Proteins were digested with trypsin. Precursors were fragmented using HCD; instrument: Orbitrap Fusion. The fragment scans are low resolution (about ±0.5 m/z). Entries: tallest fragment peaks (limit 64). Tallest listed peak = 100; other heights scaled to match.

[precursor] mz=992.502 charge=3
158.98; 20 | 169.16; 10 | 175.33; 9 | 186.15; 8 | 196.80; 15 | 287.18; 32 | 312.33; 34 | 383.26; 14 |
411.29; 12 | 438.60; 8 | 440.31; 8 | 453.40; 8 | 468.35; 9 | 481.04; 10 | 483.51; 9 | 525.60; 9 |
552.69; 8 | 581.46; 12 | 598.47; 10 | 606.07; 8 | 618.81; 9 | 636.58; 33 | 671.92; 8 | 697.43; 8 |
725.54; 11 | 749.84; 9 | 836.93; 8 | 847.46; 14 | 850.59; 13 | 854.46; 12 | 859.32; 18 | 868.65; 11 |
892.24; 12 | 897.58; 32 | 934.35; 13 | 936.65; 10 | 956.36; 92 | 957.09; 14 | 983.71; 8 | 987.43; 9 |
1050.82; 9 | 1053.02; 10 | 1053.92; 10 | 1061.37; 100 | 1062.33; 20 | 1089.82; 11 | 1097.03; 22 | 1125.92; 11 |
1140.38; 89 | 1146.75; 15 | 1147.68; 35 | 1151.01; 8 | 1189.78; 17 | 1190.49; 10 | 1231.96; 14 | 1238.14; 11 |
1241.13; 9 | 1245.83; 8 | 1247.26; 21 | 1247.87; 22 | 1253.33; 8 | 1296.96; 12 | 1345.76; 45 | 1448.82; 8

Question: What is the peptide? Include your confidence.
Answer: TGQPVDVSAPLPPHMAQSWNLLGFDAAR, high

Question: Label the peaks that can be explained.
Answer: y1+ 175.33, y6+ 636.58, y13+ 1448.82, y17++ 956.36, y19++ 1061.37, y20++ 1097.03, y21++ 1140.38, y22++ 1189.78, y23++ 1247.26, y24++ 1296.96, y25+++ 897.58, b3+ 287.18, b6+ 598.47, b7+ 697.43